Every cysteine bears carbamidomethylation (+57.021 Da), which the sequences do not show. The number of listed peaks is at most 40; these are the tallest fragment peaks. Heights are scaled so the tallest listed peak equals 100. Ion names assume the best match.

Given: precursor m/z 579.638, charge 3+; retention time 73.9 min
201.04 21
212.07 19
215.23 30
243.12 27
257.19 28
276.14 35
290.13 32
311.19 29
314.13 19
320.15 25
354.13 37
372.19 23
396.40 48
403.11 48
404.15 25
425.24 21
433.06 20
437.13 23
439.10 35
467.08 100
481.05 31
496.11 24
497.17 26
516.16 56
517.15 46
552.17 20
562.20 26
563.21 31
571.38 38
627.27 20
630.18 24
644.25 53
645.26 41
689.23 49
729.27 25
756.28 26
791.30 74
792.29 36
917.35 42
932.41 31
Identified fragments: y2 +DR (290.13), y3 +L (403.11), y4 +L (516.16), y5 +Q (644.25), y6 +F (791.30), y5-NH3 (627.27), b6-H2O (496.11), b6-NH3 (497.17), y6 13C (792.29)
Rank 1: ANAASVFGDIFQLLDR
Conf.: 0.90
Chemical formula: C78H121N21O24
Monoisotopic mass: 1735.8893 Da
Bonds covered: 5 of 15
Source protein: Type II restriction enzyme BsuMI component YdiS (ydiS, O34885)
Organism: Bacillus subtilis
Measured neutral mass: 1735.892 Da

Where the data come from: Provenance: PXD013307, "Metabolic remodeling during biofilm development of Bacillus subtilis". The origin of the sample is Bacillus subtilis subsp. subtilis NCIB 3610 = ATCC 6051 = DSM 10. Sample conditions: strain: NCIB 3610; material: pellicle biofilm cells; time: 28 h. Proteins were cut into peptides with trypsin. MS/MS fragmentation: HCD. MS2 resolution: low (0.5 m/z tolerance).